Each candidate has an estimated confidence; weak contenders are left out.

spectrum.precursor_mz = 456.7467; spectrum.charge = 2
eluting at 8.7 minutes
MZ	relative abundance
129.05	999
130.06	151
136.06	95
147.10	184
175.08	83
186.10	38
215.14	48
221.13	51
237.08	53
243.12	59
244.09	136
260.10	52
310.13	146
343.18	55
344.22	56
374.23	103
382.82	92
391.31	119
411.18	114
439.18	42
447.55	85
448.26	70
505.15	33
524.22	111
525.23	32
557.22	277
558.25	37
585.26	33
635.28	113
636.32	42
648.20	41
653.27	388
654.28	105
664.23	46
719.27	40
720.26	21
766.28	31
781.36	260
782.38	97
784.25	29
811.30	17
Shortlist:
- MKELTYK - 0.90
Chemical formula: C41H69N9O12S; Calculated monoisotopic mass: 911.4786 Da; Matched intensity: 66%; Measured neutral mass: 911.479 Da
Explained peaks:
y1: 147.10
y2: 310.13
y3: 411.18
y4: 524.22
y5: 653.27
y6: 781.36
y6^2: 391.31
b2: 260.10
b6: 766.28
y1-H2O: 129.05
y5-H2O: 635.28
b2-NH3: 243.12
b5-H2O: 585.26
parent-H2O^2: 447.55
Y immonium: 136.06
y4 M+1: 525.23
y5 M+1: 654.28
y6 M+1: 782.38

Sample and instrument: Peptides were produced with trypsin as the protease. How were the spectra acquired? On Orbitrap Fusion, using HCD. Fragments were measured at unit resolution, so match them within 0.5 m/z.